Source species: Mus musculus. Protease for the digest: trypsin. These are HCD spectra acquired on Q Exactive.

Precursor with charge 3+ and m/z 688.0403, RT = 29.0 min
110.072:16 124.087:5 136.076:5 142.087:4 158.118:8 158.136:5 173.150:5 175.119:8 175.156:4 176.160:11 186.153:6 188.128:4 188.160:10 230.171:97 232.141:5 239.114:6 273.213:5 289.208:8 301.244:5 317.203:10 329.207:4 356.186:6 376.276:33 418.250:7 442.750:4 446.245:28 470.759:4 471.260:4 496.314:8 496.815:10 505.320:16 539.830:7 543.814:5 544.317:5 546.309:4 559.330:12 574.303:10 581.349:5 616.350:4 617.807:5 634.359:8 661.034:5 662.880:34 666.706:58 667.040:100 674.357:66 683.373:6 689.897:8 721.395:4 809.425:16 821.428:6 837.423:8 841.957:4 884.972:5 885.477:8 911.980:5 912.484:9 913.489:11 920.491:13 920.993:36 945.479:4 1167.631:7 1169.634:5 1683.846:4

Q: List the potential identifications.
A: (tmt)-SELDYM(ox)SK(tmt)EEK(tmt)
Posterior probability: 0.99
Close rivals: none

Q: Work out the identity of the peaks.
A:
* 667.040 = precursor-CH4SO+++ isotope
* 230.171 = whole tag
* 674.357 = b4
* 666.706 = precursor-CH4SO+++
* 376.276 = y1
* 446.245 = b2
* 809.425 = a5
* 505.320 = y2
* 559.330 = b3
* 317.203 = b1
* 496.815 = y4++ isotope
* 496.314 = y4++
* 837.423 = b5
* 634.359 = y3
* 289.208 = a1
* 539.830 = y5++
* 418.250 = a2
* 136.076 = imm(Y)
* 616.350 = y3-H2O

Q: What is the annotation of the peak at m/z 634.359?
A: m/z 634.359 corresponds to y3, i.e. the last 3 residues (EEK), charge 1+.

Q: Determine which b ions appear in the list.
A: b1, b2, b3, b4 and b5.